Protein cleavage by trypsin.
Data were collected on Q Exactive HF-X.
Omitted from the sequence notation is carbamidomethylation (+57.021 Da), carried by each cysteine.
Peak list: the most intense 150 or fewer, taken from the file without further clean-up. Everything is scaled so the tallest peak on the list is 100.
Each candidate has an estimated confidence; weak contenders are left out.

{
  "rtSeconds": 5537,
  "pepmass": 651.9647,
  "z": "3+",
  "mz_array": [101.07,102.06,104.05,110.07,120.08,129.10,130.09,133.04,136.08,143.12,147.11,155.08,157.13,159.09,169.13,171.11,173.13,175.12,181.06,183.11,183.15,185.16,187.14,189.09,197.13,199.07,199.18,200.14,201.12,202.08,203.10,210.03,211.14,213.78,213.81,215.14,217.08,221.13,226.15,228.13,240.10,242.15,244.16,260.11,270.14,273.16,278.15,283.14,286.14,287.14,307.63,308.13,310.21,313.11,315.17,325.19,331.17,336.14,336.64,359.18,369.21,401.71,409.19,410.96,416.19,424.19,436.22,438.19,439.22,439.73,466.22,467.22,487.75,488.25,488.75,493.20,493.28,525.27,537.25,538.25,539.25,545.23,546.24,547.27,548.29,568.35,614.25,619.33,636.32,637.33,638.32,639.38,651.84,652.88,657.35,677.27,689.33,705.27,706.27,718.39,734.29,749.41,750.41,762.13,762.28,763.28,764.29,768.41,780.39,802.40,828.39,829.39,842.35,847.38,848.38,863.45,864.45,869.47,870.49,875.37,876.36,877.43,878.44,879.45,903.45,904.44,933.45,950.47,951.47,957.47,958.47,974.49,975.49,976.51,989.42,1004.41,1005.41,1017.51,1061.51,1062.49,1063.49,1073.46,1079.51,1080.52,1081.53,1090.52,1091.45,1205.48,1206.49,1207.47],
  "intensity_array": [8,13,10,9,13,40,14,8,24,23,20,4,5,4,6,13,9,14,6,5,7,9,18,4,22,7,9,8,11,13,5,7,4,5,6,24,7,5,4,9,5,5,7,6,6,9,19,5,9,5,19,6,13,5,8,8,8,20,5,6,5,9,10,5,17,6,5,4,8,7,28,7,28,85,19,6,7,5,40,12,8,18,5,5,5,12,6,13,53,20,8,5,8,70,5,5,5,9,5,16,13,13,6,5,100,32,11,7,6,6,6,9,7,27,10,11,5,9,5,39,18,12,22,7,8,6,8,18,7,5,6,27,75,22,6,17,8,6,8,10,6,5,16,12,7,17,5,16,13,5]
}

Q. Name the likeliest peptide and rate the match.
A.
* RGSDECGIESNIVAGMMK, confident

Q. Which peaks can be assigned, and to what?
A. 102.06 E immonium, 104.05 M immonium, 129.10 y_1-H2O, 130.09 y_1-NH3, 133.04 C(cam) immonium, 147.11 y_1, 228.13 VAG internal, 260.11 AGM internal, 278.15 y_2, 315.17 SNI internal, 359.18 VAGM internal, 409.19 y_3, 416.19 b_4, 438.19 b_8(2+), 466.22 y_4, 467.22 y_4 M+1, 537.25 y_5, 538.25 y_5 M+1, 539.25 y_5 M+2, 545.23 b_5, 546.24 b_5 M+1, 636.32 y_6, 637.33 y_6 M+1, 677.27 a_6, 705.27 b_6, 706.27 b_6 M+1, 734.29 a_7, 749.41 y_7, 762.28 b_7, 763.28 b_7 M+1, 764.29 b_7 M+2, 863.45 y_8, 864.45 y_8 M+1, 875.37 b_8, 876.36 b_8 M+1, 933.45 y_9-NH3, 950.47 y_9, 951.47 y_9 M+1, 1004.41 b_9, 1005.41 b_9 M+1, 1061.51 y_10-H2O, 1062.49 y_10-NH3, 1063.49 y_10-NH3 M+1, 1079.51 y_10, 1080.52 y_10 M+1, 1081.53 y_10 M+2, 1091.45 b_10, 1205.48 b_11, 1206.49 b_11 M+1